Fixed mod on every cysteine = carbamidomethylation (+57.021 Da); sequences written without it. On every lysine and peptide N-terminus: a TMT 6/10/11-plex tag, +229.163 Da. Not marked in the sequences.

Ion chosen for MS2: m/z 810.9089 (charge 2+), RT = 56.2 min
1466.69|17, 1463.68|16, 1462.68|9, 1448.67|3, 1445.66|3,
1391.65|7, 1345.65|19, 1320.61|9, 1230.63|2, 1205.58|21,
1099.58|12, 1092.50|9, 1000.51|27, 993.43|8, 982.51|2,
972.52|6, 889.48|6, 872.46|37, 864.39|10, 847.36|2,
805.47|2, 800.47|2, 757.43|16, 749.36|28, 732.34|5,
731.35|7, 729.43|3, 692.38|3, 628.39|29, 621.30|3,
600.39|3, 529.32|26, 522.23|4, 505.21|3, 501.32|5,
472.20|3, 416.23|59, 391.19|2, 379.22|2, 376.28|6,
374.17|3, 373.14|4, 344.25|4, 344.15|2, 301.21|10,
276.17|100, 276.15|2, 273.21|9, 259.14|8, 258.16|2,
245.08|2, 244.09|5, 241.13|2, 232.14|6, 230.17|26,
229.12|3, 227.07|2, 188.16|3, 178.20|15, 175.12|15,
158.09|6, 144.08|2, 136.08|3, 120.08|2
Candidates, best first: {"ADIVEN[Deamidated]QVMDTR": "99%"}
Mass error: +0.3 ppm
Backbone bonds with an ion: 11 of 11
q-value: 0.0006
Taxon: Mus musculus
Precursor neutral mass: 1619.803 Da
Stretches of unproven order: none
Fragment ions:
  175.12 y1
  276.17 y2
  391.19 y3
  522.23 y4
  621.30 y5
  749.36 y6
  864.39 y7
  993.43 y8
  1092.50 y9
  1205.58 y10
  1320.61 y11
  301.21 b1
  416.23 b2
  529.32 b3
  628.39 b4
  757.43 b5
  872.46 b6
  1000.51 b7
  1099.58 b8
  1230.63 b9
  1345.65 b10
  158.09 y1-NH3
  258.16 y2-H2O
  259.14 y2-NH3
  374.17 y3-NH3
  505.21 y4-NH3
  731.35 y6-H2O
  732.34 y6-NH3
  847.36 y7-NH3
  982.51 b7-H2O
  273.21 a1
  501.32 a3
  600.39 a4
  729.43 a5
  972.52 a7
  227.07 internal-EN[Deamidated]-H2O
  229.12 internal-DI
  244.09 internal-N[Deamidated]Q
  245.08 internal-EN[Deamidated]
  344.15 internal-VEN[Deamidated]
  373.14 internal-EN[Deamidated]Q
  472.20 internal-VEN[Deamidated]Q
  230.17 cleaved tag

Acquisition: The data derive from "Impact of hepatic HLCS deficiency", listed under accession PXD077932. Material from Mus musculus was analysed. Sample conditions: run type: fraction series; material: liver; genotype: Hlcs floxed; time: 24 h fasted; tmt mix: eGFP-injected control and iCre-injected Hlcs liver knockout; fraction: 6. Digested with trypsin. The peptide ions were fragmented by HCD; the mass spectrometer was Orbitrap Fusion Lumos.